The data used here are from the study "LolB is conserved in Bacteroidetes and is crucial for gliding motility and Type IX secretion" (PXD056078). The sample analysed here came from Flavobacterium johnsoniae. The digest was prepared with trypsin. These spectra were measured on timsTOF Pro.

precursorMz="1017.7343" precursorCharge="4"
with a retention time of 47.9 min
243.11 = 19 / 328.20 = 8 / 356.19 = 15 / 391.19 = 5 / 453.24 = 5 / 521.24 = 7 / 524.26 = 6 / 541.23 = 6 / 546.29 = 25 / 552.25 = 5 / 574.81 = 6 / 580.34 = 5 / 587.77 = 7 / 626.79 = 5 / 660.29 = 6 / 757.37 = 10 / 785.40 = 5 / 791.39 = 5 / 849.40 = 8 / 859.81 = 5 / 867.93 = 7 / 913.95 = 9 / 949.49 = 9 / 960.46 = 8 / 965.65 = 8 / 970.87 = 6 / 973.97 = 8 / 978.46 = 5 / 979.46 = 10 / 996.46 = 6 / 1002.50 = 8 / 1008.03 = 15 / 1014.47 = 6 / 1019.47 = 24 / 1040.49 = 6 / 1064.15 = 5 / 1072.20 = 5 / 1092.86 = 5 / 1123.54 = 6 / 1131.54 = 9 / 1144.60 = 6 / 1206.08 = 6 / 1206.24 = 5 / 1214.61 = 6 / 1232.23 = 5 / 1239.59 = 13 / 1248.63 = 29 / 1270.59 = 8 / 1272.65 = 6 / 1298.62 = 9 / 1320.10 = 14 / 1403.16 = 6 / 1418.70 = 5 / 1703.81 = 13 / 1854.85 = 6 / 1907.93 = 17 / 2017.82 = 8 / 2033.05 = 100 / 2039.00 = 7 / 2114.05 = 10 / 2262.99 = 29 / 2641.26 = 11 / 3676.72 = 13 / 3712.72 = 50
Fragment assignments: 391.19 y3 +TDR, 849.40 y8, 978.46 y9 +E, 1131.54 y21^2, 1320.10 y24^2 +TEF, 3712.72 y36, 243.11 b3 +GNA, 356.19 b4 +L, 453.24 b5 +P, 1907.93 b20, 960.46 y9-18, 1248.63 b15-18, 1270.59 b26-17^2, 328.20 a4, 541.23 int YTEF
Proposed peptides:
* GNALPAGGGIAANTTYTEFTGLNEVHSGIEFEGSSNITDR (60%)
Precursor neutral mass: 4066.908 Da